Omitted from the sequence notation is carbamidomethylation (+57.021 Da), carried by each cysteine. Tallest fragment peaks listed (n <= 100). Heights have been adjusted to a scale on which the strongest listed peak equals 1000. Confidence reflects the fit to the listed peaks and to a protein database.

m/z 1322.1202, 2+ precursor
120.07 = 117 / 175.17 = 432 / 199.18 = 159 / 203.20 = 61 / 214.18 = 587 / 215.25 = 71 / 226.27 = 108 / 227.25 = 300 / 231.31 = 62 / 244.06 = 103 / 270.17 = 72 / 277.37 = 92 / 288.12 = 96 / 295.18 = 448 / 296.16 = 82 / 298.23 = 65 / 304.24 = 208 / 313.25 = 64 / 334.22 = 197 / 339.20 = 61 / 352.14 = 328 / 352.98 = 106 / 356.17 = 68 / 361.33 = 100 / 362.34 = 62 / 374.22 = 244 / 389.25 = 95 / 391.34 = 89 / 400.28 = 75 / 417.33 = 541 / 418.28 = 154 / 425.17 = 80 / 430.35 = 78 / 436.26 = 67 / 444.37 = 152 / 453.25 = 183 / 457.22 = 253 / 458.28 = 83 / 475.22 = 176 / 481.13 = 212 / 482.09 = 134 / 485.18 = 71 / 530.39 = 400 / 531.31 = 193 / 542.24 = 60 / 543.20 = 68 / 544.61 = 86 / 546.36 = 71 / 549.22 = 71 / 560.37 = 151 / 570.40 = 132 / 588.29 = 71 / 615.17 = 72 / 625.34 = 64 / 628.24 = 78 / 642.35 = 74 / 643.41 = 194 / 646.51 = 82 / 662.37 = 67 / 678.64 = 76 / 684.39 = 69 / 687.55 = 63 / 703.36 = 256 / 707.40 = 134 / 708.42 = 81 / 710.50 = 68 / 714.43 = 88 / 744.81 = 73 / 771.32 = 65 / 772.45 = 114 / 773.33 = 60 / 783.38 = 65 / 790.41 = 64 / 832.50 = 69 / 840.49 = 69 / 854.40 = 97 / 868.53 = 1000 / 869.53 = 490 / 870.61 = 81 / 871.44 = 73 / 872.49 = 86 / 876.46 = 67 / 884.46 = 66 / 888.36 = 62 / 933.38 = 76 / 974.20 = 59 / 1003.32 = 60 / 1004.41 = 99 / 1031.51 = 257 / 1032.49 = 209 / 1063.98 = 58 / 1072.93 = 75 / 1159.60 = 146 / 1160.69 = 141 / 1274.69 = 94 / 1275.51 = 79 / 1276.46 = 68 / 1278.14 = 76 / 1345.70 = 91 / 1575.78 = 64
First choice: FM(+15.99)GEPEFTIDN(+0.98)ADQYPQILLER
Reliability: probable
PTMs: oxidation on M2 and deamidation on N11 | Molecular formula: C118H175N27O40S | Calculated mass: 2642.2210 Da | Precursor error: +1.8 ppm | Share of listed intensity explained: 47% | Bond coverage: 16 of 21
Assigned peaks: 175.17 y1, 295.18 b2, 304.24 y2, 334.22 b3-H2O, 352.14 b3, 352.98 b3 isotope, 400.28 y3-NH3, 417.33 y3, 418.28 y3 isotope, 453.25 a4, 481.13 b4, 530.39 y4, 560.37 b5-H2O, 625.34 y5-H2O, 643.41 y5, 707.40 b6, 708.42 b6 isotope, 854.40 b7, 868.53 y7, 869.53 y7 isotope, 1031.51 y8, 1032.49 y8 isotope, 1159.60 y9, 1274.69 y10, 1275.51 y10 isotope, 1345.70 y11, 1575.78 y13

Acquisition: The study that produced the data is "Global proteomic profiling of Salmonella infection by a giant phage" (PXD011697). Sample conditions: organism: Salmonella enterica serovar Typhimurium; material: cells; medium: M9CA medium with glucose. The digest was prepared with trypsin. Acquisition was done on Orbitrap Fusion Lumos. Expect fragment mass errors of up to 0.5 m/z.